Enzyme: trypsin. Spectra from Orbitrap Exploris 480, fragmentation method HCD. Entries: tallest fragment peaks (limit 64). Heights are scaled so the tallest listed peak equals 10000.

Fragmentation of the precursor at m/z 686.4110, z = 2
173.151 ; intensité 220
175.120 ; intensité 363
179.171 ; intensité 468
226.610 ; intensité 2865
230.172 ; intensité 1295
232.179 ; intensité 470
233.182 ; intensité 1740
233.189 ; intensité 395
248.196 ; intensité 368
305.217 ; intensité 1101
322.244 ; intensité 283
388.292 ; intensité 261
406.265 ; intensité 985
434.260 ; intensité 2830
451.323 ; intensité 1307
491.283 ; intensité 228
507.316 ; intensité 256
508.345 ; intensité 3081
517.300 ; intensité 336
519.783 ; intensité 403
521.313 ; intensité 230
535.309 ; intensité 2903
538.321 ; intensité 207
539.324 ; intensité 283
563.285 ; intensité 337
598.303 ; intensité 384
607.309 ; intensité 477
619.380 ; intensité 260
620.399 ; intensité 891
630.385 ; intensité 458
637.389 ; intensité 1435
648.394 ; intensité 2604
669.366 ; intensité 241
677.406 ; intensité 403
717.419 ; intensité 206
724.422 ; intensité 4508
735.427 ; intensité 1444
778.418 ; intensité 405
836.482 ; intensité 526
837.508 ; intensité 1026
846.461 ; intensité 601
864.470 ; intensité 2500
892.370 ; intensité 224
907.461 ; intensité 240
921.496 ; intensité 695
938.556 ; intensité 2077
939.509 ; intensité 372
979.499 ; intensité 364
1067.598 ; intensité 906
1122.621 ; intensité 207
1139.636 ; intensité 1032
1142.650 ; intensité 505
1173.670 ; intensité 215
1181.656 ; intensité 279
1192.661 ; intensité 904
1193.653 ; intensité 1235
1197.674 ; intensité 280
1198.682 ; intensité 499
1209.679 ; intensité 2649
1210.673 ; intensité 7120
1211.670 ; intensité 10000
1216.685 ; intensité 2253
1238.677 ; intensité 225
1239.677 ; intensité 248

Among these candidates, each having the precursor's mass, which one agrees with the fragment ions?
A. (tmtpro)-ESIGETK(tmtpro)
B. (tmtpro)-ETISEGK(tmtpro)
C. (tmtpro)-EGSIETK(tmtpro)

Answer: B

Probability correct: 99%
Peaks accounted for:
305.22  intact tag
406.27  a1+
434.26  b1+
451.32  y1+
507.32  a2+
508.35  y2+
517.30  b2-H2O+
535.31  b2+
619.38  y3-H2O+
620.40  a3+
630.39  b3-H2O+
637.39  y3+
648.39  b3+
677.41  parent-H2O++
717.42  b4-H2O+
724.42  y4+
735.43  b4+
837.51  y5+
846.46  b5-H2O+
864.47  b5+
921.50  b6+
938.56  y6+